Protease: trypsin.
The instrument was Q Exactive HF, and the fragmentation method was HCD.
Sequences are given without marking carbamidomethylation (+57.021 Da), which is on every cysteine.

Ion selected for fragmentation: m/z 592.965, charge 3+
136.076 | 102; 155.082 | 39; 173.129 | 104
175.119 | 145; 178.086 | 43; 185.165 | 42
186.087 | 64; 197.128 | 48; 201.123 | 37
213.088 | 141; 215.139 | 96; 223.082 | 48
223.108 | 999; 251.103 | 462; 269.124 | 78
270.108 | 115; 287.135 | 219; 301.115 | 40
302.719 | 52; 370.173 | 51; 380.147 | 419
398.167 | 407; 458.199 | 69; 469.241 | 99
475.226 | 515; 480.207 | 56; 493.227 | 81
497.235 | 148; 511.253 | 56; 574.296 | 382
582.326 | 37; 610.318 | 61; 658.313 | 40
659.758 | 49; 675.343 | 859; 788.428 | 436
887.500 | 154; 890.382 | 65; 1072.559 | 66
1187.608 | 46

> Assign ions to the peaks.
y1 (175.119); y4 (475.226); y5 (574.296); y6 (675.343); y7 (788.428); y8 (887.500); y10 (1072.559); y11 (1187.608); b2 (251.103); b3 (380.147); b4 (493.227); b8 (890.382); y2-NH3 (287.135); y4-NH3 (458.199); y6-NH3 (658.313); a2 (223.108); int(TV-CO) (173.129); int(GQ) (186.087); int(IT-H2O) (197.128); int(TV) (201.123); int(PD) (213.088); int(IT) (215.139); int(PDG) (270.108); int(DGQ) (301.115); int(PDGQ) (398.167); int(PDGQV) (497.235); int(PDGQVI) (610.318); imm(Y) (136.076)

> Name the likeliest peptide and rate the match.
1) SYELPDGQVITVGNER [firm]

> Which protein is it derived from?
Actin-1 (act-1, P0DM41, Caenorhabditis elegans), residues 240 to 255 (not unique: other genes encoding it, 2).

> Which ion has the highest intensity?
m/z 223.108 is labelled a2, which refers to the first 2 residues (SY), charge 1+, minus CO.

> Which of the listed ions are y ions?
y1, y4, y5, y6, y7, y8, y10 and y11.